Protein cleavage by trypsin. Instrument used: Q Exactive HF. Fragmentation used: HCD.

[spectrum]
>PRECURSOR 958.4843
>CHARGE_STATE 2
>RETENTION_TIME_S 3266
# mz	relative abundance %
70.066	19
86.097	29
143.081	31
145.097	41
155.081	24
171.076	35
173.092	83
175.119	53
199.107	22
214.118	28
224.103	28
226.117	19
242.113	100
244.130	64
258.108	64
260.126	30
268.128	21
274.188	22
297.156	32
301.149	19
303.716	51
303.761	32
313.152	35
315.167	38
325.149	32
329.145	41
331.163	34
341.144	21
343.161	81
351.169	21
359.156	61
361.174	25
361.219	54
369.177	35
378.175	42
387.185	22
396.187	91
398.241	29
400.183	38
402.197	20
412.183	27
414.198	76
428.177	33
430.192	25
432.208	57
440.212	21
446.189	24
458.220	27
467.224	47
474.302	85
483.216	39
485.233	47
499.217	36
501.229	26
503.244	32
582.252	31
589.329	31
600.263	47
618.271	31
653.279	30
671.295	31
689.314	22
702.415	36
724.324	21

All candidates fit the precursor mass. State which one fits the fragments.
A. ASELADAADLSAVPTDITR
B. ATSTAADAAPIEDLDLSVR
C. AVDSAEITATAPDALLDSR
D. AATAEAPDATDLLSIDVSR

B, namely ATSTAADAAPIEDLDLSVR. Series b and y, matched ions: 1 for A, 13 for B, 1 for C and 6 for D.

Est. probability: 0.99
Assignments:
b3-18 242.113
y4 474.302
b2 173.092
b4-18 343.161
b5-18 414.198
int TAA 244.130
int AAD 258.108
int TAAD 359.156
b5 432.208
y3 361.219
y1 175.119
b7-18 600.263
b6-18 485.233
a2 145.097
int AADA 329.145
y6 702.415
int STAA 331.163
b6 503.244
int AA 143.081
y5 589.329
b8-18 671.295
b7 618.271
b3 260.126
imm. L/I 86.097
b4 361.174
b2-18 155.081
y2 274.188
b8 689.314
int TAA-18 226.117
imm. P 70.066